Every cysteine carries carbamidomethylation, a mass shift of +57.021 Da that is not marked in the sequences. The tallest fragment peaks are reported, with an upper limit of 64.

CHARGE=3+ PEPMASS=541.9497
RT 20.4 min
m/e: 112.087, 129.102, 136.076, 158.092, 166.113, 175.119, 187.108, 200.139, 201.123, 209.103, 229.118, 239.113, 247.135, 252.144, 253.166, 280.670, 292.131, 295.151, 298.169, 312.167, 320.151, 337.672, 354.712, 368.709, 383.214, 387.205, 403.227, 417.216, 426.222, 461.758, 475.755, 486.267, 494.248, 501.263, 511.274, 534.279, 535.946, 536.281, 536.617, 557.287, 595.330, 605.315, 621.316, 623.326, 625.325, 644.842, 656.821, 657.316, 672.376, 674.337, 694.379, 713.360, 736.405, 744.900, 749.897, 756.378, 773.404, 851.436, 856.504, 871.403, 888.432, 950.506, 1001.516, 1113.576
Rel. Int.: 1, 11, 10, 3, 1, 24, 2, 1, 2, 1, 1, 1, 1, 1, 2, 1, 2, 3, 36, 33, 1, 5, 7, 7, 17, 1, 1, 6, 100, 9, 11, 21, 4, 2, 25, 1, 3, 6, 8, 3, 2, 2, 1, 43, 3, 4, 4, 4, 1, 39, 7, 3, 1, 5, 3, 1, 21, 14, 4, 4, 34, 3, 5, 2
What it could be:
* LRTDHLDVYQAHR | firm
Chemical formula: C70H110N24O21; Precursor error: -0.3 ppm; Matched intensity: 79%; Backbone bonds with an ion: 8 of 12; From protein: Potassium channel beta chain (FRAAL5130, Q0RFH3); Organism: Frankia alni; Observed mass: 1622.827 Da
Peak annotations: 112.09: imm. R-NH3, 136.08: imm. Y, 158.09: y1-NH3, 175.12: y1, 201.12: int(LD-CO), 209.10: int(AH), 229.12: int(LD), 253.17: b2-NH3, 292.13: int(YQ), 295.15: y2-NH3, 312.17: b5 2+, 337.67: y5 2+, 368.71: b6 2+, 383.21: y3, 387.21: y6 2+, 417.22: b7-H2O 2+, 426.22: b7 2+, 475.76: b8 2+, 486.27: b4, 494.25: y4-NH3, 501.26: y8 2+, 511.27: y4, 535.95: prec-H2O 3+, 557.29: b9 2+, 595.33: a5, 605.32: b5-H2O, 621.32: b10 2+, 623.33: b5, 657.32: y5-NH3, 674.34: y5, 736.41: b6, 756.38: y6-NH3, 773.40: y6, 851.44: b7, 871.40: y7-NH3, 888.43: y7, 950.51: b8, 1001.52: y8, 1113.58: b9

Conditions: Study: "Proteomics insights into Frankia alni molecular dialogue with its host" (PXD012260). Taxon: Frankia alni ACN14a. Protease: trypsin. Acquired on Q Exactive.